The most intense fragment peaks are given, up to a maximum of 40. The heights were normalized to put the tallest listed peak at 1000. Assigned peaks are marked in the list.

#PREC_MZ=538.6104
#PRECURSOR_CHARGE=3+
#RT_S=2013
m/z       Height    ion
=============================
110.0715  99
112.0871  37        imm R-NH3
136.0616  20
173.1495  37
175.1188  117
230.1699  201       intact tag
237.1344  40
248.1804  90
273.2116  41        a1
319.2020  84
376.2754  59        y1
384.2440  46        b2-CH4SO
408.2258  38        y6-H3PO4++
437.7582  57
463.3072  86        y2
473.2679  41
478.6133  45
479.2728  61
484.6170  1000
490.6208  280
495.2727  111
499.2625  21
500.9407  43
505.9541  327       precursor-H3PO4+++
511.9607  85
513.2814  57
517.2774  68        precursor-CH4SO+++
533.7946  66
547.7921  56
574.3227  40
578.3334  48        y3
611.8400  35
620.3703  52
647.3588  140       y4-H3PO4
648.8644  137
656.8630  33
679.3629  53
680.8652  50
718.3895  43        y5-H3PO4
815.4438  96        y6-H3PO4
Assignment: (+229.16)-AM(+15.99)PRPAS(+79.97)DSK(+229.16)
Estimated confidence: 0.99
Monoisotopic mass: 1612.8050 Da
Precursor mass error: +2.7 ppm
Source protein: Protein piccolo (Pclo, Q9QYX7)
Taxon: Mus musculus
Order taken from the database: A1-S7

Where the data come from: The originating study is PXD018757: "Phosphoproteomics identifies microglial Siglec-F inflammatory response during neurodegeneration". Species: Mus musculus. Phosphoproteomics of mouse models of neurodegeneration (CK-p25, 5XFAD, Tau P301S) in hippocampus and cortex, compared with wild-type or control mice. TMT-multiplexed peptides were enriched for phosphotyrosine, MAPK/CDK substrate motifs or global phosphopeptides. Recorded for this sample: method: TMT labelled, phosphopeptide enrichment, LC-MS/MS. Digested with trypsin. Fragmentation was done with HCD.